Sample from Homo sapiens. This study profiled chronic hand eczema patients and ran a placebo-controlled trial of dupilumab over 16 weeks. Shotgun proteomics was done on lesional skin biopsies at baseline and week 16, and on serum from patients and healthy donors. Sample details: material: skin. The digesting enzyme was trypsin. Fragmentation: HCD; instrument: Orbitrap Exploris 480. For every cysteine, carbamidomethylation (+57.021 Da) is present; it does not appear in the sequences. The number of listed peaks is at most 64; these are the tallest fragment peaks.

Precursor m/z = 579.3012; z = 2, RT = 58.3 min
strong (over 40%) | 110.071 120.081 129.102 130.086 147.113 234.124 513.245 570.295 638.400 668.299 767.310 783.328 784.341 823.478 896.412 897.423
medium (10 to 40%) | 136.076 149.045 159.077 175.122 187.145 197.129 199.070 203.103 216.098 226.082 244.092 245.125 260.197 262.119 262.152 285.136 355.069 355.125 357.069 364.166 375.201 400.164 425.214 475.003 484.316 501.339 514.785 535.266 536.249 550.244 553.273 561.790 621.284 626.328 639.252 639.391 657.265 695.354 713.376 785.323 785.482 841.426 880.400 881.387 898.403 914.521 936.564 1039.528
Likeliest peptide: ENEFHQILK
Confidence: near certain
Chemical formula: C52H80N14O16
Explained intensity: 46%
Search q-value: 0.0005
Protein match: Hornerin (HRNR, Q86YZ3)
Peptide ends: one end was not made by the enzyme
Order not fixed by the main ion series: none
Annotated peaks: 110.071 imm H, 120.081 imm F, 129.102 y(1)-H2O, 130.086 y(1)-NH3, 147.113 y(1), 216.098 a(2), 226.082 b(2)-H2O, 244.092 b(2), 260.197 y(2), 285.136 internal-FH, 355.125 b(3)-H2O, 484.316 y(4)-NH3, 501.339 y(4), 514.785 y(8)++, 570.295 p-H2O++, 638.400 y(5), 639.252 b(5)-H2O, 657.265 b(5), 767.310 b(6)-H2O, 785.323 b(6), 785.482 y(6), 880.400 b(7)-H2O, 881.387 b(7)-NH3, 898.403 b(7), 914.521 y(7)